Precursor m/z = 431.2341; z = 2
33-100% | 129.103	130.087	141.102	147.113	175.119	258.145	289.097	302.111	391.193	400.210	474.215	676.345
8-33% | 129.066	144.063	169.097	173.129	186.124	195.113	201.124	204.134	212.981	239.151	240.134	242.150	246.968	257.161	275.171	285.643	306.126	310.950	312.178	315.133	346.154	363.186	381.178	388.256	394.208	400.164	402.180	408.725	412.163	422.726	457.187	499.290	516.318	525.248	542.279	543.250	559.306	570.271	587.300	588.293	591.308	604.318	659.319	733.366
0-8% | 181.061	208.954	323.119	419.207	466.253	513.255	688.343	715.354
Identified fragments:
- 147.113: y1
- 204.134: y2
- 275.171: y3
- 388.256: y4
- 516.318: y5
- 676.345: y6
- 186.124: b1
- 346.154: b2
- 474.215: b3
- 587.300: b4
- 715.354: b6
- 129.103: y1-H2O
- 130.087: y1-NH3
- 257.161: y3-H2O
- 258.145: y3-NH3
- 499.290: y5-NH3
- 659.319: y6-NH3
- 457.187: b3-NH3
- 570.271: b4-NH3
- 285.643: b4-NH3++
- 559.306: a4
- 242.150: int. IAG
- 402.180: int. C(+57.02)QI
Top hit: (+57.02)-KC(+57.02)QIAGK
Confidence: 65%
Not ruled out: (+57.02)-KC(+57.02)IQAGK 10%

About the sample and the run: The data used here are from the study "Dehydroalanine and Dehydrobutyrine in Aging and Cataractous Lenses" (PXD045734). Biological source: Homo sapiens. The study quantifies dehydroalanine and dehydrobutyrine modifications on human lens proteins as a function of donor age and age-related nuclear cataract. Lenses from donors of different age groups, with or without cataract, were dissected into regions and fractionated by solubility before label-free proteomics. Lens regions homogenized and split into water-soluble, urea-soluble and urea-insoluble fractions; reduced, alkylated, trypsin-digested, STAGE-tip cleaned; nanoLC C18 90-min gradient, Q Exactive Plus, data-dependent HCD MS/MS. Sample details: material: lens fiber cells; extract: urea-insoluble fraction. Peptides were generated by digestion with trypsin. Fragmentation was carried out by HCD.